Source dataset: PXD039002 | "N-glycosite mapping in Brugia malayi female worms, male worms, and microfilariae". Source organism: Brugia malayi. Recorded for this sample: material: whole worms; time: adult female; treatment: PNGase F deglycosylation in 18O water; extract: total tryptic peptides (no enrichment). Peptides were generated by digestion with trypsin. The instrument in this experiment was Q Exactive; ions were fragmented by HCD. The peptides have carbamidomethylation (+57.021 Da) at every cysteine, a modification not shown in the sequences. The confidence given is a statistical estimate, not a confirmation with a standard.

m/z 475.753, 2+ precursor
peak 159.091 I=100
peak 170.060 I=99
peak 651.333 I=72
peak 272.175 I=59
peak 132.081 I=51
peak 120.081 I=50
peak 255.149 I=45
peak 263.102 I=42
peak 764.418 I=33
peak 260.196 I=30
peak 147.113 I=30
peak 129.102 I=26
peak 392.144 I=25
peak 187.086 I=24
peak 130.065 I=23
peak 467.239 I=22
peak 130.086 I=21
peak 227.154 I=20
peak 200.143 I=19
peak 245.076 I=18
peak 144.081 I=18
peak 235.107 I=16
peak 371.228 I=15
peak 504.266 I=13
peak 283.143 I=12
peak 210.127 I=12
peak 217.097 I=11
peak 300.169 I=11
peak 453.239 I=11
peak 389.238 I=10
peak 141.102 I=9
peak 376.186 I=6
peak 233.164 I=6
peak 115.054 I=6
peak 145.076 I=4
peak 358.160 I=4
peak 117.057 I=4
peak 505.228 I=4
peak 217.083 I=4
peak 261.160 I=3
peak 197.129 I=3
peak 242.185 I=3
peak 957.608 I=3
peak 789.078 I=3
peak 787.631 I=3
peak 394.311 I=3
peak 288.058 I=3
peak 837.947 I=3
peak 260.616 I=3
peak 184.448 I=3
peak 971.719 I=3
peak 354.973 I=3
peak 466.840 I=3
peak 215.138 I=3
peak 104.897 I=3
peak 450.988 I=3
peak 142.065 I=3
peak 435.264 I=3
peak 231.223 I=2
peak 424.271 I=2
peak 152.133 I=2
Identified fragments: [(147.11, "y1"), (260.20, "y2"), (389.24, "y3"), (504.27, "y4"), (651.33, "y5"), (764.42, "y6"), (300.17, "b2"), (129.10, "y1-H2O"), (130.09, "y1-NH3"), (242.19, "y2-H2O"), (371.23, "y3-H2O"), (272.18, "a2"), (467.24, "p-NH3^2"), (217.08, "internal DE-CO"), (233.16, "internal IF-CO"), (235.11, "internal FD-CO"), (245.08, "internal DE"), (261.16, "internal IF"), (263.10, "internal FD"), (358.16, "internal DEL"), (376.19, "internal IFD"), (392.14, "internal FDE"), (505.23, "internal IFDE"), (120.08, "F immonium"), (159.09, "W immonium")]
Top hit: WIFDELK (0.99)
Monoisotopic mass: 949.4909 Da
Explained intensity: 60%
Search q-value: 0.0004
Protein match: Bm13793 (Bm13793, A0A0H5S100)
Location: 425-431
Stretches of unproven order: none